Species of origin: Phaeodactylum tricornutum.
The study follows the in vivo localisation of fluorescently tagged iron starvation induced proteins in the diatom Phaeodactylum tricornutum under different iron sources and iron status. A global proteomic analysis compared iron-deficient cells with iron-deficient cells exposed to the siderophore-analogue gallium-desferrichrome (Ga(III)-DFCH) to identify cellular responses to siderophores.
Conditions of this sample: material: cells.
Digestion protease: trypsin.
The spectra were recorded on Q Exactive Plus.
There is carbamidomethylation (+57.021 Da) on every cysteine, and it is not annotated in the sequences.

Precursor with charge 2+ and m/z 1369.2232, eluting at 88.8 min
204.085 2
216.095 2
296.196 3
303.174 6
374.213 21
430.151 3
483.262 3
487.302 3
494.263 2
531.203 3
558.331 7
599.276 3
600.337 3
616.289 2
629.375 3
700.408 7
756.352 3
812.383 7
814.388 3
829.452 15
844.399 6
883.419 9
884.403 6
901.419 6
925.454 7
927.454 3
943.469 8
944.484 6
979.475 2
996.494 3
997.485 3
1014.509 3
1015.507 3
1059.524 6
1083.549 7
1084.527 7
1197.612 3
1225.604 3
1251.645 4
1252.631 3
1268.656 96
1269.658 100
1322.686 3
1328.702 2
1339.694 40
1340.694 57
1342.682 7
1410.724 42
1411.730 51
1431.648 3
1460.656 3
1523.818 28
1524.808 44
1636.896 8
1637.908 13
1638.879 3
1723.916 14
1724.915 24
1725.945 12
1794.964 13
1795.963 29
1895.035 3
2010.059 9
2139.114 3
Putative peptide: LSLTNAEDVASLLAAPLNDEAAAIAQR (very strong, 99%)
Modifications: none
Molecular formula: C117H197N33O42
Precursor mass error: +0.9 ppm
Intensity explained: 81%
Bond coverage: 17 of 26
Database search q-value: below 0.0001
Protein: NAD-dependent epimerase/dehydratase domain-containing protein (PTTT1_LOCUS5212, A0A8J9S034)
Location: 244-270
Stretches of unproven order: L1-A6, E7-D8, P16-N18, Q26-R27
Assigned peaks: int. TN (216.10) | b3-H2O (296.20) | y2 (303.17) | y3 (374.21) | y4 (487.30) | y5 (558.33) | b6 (600.34) | y6 (629.38) | y7 (700.41) | y8 (829.45) | b8 (844.40) | b9-H2O (925.45) | y9-NH3 (927.45) | b9 (943.47) | y9 (944.48) | b10-H2O (996.49) | b10-NH3 (997.49) | b10 (1014.51) | b11-NH3 (1084.53) | b12-NH3 (1197.61) | y12-NH3 (1251.65) | y12 (1268.66) | y12 iso1 (1269.66) | y13-NH3 (1322.69) | y13 (1339.69) | y13 iso1 (1340.69) | y14 (1410.72) | y14 iso1 (1411.73) | y15 (1523.82) | y15 iso1 (1524.81) | y16 (1636.90) | y16 iso1 (1637.91) | y17 (1723.92) | y17 iso1 (1724.92) | y18 (1794.96)